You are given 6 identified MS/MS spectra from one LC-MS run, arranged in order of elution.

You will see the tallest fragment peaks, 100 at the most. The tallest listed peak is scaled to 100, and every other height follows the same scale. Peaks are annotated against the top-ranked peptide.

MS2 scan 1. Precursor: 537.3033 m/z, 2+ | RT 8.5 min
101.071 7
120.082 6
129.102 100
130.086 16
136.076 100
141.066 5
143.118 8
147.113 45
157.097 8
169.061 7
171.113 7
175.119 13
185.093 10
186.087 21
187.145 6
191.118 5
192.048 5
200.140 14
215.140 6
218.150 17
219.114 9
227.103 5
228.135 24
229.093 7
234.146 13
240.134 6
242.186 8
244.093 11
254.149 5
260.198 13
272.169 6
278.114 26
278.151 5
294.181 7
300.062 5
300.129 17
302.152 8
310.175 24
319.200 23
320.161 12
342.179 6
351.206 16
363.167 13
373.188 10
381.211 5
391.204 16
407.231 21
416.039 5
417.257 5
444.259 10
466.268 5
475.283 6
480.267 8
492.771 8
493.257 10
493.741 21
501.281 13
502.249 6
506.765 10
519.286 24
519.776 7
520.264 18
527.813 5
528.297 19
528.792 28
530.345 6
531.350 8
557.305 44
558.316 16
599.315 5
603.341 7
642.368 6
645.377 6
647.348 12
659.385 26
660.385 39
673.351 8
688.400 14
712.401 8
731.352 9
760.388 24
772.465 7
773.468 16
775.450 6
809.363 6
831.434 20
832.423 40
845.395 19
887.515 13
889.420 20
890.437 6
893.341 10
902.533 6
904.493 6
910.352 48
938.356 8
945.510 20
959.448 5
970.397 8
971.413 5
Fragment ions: y1+ +K 147.11 | y2+ +S 234.15 | y4+ +LQ 475.28 | y5+ +Q 603.34 | y7+ +ND 832.42 | y8+ +L 945.51 | b2+ +KL 242.19 | b5+ +NDQ 599.32 | b6+ +L 712.40 | y1-H2O+ 129.10 | y1-NH3+ 130.09 | precursor-H2O++ 528.30 | precursor-NH3++ 528.79 | Q immonium 101.07
Shortlist:
* KLNDQLQSK | probable
Elemental formula: C45H80N14O16; Calculated mass: 1072.5877 Da; Mass error: +4.1 ppm; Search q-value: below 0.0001; Species: Cellulophaga lytica; Neutral mass: 1072.592 Da
Probably co-isolated: ANNIELNRK (2+, m/z 536.30): b2+ 186.09 | b3+ 300.13 | y3+ 417.26 | y4+ 530.35 | y5+ 659.39 | y6+ 772.47

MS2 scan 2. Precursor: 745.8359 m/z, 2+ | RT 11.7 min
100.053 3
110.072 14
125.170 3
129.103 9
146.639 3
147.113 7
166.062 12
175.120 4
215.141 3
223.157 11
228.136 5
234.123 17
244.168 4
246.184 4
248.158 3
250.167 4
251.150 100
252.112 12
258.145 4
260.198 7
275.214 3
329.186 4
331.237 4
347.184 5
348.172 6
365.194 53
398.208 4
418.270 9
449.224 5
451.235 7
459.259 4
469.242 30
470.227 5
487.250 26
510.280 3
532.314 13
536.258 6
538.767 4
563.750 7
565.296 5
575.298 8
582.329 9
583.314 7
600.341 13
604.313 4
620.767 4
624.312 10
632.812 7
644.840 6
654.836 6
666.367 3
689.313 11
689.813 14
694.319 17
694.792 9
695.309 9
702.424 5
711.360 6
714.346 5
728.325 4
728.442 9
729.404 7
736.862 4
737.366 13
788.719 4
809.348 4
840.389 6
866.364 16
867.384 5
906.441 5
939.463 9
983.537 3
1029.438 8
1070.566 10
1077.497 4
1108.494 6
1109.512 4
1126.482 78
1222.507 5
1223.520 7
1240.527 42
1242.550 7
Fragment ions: y1+ +K 147.11 | y3+ +C[+71.0371]Q 449.22 | y4+ +S 536.26 | y6+ +GT 694.32 | y7+ +D 809.35 | y8+ +G 866.36 | y9+ +Y 1029.44 | y10+ +P 1126.48 | y10++ 563.75 | y11+ +N 1240.53 | y11++ 620.77 | b2+ +LH 251.15 | b3+ +N 365.19 | y1-H2O+ 129.10 | y2-NH3+ 258.15 | y11-H2O+ 1222.51 | b3-H2O+ 347.18 | b3-NH3+ 348.17 | a2+ 223.16 | H immonium 110.07 | y11-H2O+ isotope 1223.52
Shortlist:
* LHNPYGDGTSC[+71.0371]QK | probable
Species: Cellulophaga lytica; Neutral mass: 1489.657 Da

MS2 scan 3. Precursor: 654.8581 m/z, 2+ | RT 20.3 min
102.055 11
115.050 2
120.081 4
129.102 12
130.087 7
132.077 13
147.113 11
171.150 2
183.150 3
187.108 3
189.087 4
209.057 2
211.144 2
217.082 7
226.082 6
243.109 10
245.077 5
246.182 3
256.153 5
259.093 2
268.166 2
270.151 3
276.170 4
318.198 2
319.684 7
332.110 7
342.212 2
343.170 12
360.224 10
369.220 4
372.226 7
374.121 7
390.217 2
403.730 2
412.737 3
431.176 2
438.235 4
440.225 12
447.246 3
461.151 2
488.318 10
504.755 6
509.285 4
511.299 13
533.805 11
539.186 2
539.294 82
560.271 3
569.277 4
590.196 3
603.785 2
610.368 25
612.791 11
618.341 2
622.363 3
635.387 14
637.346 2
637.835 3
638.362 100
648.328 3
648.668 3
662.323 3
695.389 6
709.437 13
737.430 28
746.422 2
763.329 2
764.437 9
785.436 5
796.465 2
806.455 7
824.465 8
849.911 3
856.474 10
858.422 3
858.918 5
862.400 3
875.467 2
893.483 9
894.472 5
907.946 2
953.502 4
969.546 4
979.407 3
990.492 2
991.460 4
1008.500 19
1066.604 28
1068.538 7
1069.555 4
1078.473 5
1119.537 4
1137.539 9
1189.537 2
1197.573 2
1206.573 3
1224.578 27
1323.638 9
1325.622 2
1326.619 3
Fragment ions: y1+ +K 147.11 | y4+ +PGA 372.23 | y5+ +H 509.29 | y6+ +I 622.36 | y7+ +Y 785.44 | y8+ +A 856.47 | y9+ +L 969.55 | y10+ +P 1066.60 | y10++ 533.81 | b2+ +NQ 243.11 | y1-H2O+ 129.10 | y1-NH3+ 130.09 | b2-NH3+ 226.08
Shortlist:
* NQPLAYIHPGAK | probable
Elemental formula: C60H93N17O16; Calculated mass: 1307.6986 Da; Mass error: +2.3 ppm; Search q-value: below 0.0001; Species: Cellulophaga lytica; Neutral mass: 1307.702 Da
Probably co-isolated: RGEPVVVSEDEEFKNVK (3+, m/z 654.34): y2+ 246.18 | b3+ 343.17 | y3+ 360.22 | b4+ 440.23 | y4+ 488.32 | b5+ 539.29 | y5+ 635.39 | b6+ 638.36 | b7+ 737.43 | b8+ 824.47 | b9+ 953.50 | y8+ 1008.50 | b10+ 1068.54 | y9+ 1137.54 | b11+ 1197.57 | y10+ 1224.58 | y11+ 1323.64 | b12+ 1326.62

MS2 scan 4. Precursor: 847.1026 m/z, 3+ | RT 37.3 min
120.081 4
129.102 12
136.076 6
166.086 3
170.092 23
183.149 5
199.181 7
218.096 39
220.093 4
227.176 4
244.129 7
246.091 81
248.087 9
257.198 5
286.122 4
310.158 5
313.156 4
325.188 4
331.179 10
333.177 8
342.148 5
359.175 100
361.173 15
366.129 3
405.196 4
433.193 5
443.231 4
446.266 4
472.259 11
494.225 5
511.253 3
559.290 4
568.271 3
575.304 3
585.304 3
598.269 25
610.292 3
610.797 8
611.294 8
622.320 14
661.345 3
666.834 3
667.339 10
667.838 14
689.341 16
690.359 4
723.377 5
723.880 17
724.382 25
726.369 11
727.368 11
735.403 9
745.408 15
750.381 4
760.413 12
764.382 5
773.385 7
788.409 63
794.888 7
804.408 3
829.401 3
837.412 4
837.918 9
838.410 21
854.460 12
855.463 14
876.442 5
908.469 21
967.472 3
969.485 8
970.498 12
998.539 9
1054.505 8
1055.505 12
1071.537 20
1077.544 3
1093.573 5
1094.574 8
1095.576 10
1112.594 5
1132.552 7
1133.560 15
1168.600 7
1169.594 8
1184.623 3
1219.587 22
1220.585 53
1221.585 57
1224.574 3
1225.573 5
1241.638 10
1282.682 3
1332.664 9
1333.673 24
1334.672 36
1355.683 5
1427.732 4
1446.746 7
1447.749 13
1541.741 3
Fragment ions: y3+ +GEK 333.18 | y4+ +I 446.27 | y5+ +E 575.30 | y7+ +GL 745.41 | y8+ +Y 908.47 | y9+ +Y 1071.54 | y10+ +L 1184.62 | y11+ +G 1241.64 | y13+ +GE 1427.73 | y14+ +N 1541.74 | y16++ +PI 876.44 | b6+ 689.34 | b7+ +V 788.41 | b8++ +P 443.23 | b9+ +I 998.54 | b10+ +N 1112.59 | b11+ +G 1169.59 | b11++ 585.30 | b13+ +EG 1355.68 | b21++ 1132.55 | y1-H2O+ 129.10 | y9-NH3+ 1054.51 | b10-H2O+ 1094.57 | b10-NH3+ 1095.58 | b14-NH3++ 726.37 | a6+ 661.35 | a7+ 760.41 | PIN internal 325.19 | PINGE internal 511.25 | PINGEG internal 568.27 | Y immonium 136.08
Shortlist:
* RMNSSIVPINGEGLYYGLEIGEK | confident
Elemental formula: C112H179N29O36S; Calculated mass: 2538.2788 Da; Mass error: +2.8 ppm; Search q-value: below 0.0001; Species: Cellulophaga lytica; Neutral mass: 2538.286 Da
Probably co-isolated: NMLISYDKKPMGFF (2+, m/z 845.92): y1+ 166.09 | b2+ 246.09 | y2+ 313.16 | b3+ 359.18 | b4+ 472.26 | b5+ 559.29 | y5+ 598.27 | y7+ 854.46 | y8+ 969.49 | b9+ 1093.57 | y10+ 1219.59 | y11+ 1332.66

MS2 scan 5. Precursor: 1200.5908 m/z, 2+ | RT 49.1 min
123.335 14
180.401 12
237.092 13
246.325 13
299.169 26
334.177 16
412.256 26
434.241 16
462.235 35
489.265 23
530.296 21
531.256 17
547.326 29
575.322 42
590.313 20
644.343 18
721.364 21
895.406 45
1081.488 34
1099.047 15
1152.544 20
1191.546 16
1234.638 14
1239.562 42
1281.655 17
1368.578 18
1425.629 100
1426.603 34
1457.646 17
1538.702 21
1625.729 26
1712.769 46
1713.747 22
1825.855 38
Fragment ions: y4+ 489.27 | y5+ +T 590.31 | y6+ +M 721.36 | y7+ +C[+71.0371] 895.41 | y8+ +W 1081.49 | y10+ +SA 1239.56 | y11+ +E 1368.58 | y12+ +G 1425.63 | y13+ +I 1538.70 | y14+ +S 1625.73 | y15+ +S 1712.77 | y16+ +L 1825.86 | b3+ +IYG 334.18 | b5+ +AG 462.24 | b6+ +L 575.32 | a5+ 434.24 | a6+ 547.33
Shortlist:
* IYGAGLLSSIGESAWC[+71.0371]MTDQVK | probable
Species: Cellulophaga lytica; Neutral mass: 2399.167 Da

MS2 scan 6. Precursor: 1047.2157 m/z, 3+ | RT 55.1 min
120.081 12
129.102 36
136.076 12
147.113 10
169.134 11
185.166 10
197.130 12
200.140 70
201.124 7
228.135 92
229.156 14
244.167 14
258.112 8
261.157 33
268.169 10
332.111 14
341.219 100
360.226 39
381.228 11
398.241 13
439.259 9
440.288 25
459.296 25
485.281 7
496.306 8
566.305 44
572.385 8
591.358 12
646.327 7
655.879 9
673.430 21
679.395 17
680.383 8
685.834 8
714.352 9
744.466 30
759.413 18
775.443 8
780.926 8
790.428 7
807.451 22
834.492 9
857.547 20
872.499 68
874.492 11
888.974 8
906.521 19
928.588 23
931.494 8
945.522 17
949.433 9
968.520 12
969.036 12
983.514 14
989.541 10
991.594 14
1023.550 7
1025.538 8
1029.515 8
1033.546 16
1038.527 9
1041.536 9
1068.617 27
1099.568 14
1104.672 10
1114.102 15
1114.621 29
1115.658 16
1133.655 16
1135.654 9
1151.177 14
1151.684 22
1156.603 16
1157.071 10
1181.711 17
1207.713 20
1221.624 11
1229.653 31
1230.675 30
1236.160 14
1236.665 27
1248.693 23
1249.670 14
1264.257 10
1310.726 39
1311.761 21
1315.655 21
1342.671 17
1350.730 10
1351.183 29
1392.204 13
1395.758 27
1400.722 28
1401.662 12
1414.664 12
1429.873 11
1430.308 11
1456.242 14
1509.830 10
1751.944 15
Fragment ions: y1+ +K 147.11 | y2+ +P 244.17 | y3+ +H 381.23 | y5+ +GQ 566.31 | y6+ +I 679.40 | y7+ +Q 807.45 | y8+ +V 906.52 | y10+ +NL 1133.66 | y11+ +D 1248.69 | y12+ +F 1395.76 | y15+ +NEL 1751.94 | y18++ +TNV 1033.55 | b2+ +NL 228.14 | b3+ +I 341.22 | b4+ +V 440.29 | y1-H2O+ 129.10 | y7-NH3+ 790.43 | y11-H2O+ 1230.68 | a2+ 200.14 | precursor-NH3+++ 1041.54 | VQIG internal 398.24 | F immonium 120.08
Shortlist:
* NLIVAGNFNMTNVNELFDNLVQIGQHPK | probable
Elemental formula: C139H219N39O42S; Calculated mass: 3138.5921 Da; Mass error: +10.6 ppm; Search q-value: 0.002; Species: Cellulophaga lytica; Neutral mass: 3138.625 Da

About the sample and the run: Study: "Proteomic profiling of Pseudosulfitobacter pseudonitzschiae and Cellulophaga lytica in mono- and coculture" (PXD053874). Species listed for the study: Cellulophaga lytica and Pseudosulfitobacter pseudonitzschiae. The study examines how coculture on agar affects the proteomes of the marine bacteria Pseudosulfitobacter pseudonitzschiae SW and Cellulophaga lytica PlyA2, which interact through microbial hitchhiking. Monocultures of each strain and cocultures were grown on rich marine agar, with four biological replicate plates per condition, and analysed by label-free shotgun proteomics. Sample conditions: material: cells from agar colonies; medium: RMAR agar (1.2% agar). Cleavage enzyme: trypsin. Acquisition: HCD on Orbitrap Exploris 480.